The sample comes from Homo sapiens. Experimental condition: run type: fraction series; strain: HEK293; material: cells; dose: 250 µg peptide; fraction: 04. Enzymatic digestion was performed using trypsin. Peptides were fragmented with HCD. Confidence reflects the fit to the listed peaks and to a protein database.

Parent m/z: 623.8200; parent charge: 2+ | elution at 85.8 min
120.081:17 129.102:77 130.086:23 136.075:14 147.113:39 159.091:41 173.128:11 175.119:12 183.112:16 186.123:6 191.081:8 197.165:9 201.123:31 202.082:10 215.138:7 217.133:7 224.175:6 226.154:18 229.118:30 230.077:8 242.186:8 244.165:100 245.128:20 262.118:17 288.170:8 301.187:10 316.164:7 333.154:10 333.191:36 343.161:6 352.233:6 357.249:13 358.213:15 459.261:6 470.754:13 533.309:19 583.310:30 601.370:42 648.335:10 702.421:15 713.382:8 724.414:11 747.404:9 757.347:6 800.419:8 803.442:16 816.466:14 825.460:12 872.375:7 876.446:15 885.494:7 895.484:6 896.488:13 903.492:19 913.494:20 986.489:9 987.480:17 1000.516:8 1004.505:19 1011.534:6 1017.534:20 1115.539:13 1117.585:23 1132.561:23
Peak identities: 147.113 [y1] | 244.165 [y2] | 357.249 [y3] | 601.370 [y5] | 301.187 [y5^2] | 702.421 [y6] | 816.466 [y7] | 903.492 [y8] | 1017.534 [y9] | 1132.561 [y10] | 229.118 [b2] | 343.161 [b3] | 129.102 [y1-H2O] | 130.086 [y1-NH3] | 226.154 [y2-H2O] | 1000.516 [y9-NH3] | 1115.539 [y10-NH3] | 872.375 [b8-NH3] | 201.123 [a2] | 202.082 [internal NS] | 217.133 [internal PF-CO] | 230.077 [internal DN] | 245.128 [internal PF] | 358.213 [internal PFL] | 459.261 [internal TPFL] | 120.081 [F immonium]
Ranking: {"IDNSNTPFLPK via the M+1 peak": "fairly confident, 90%"}
Mods: none; Calculated mass: 1244.6401 Da; Intensity explained: 54%; Source protein: Exosome complex component 10 (EXOSC10, Q01780); Neutral mass: 1245.625 Da (M+1 peak); Order not fixed by the main ion series: P7-F8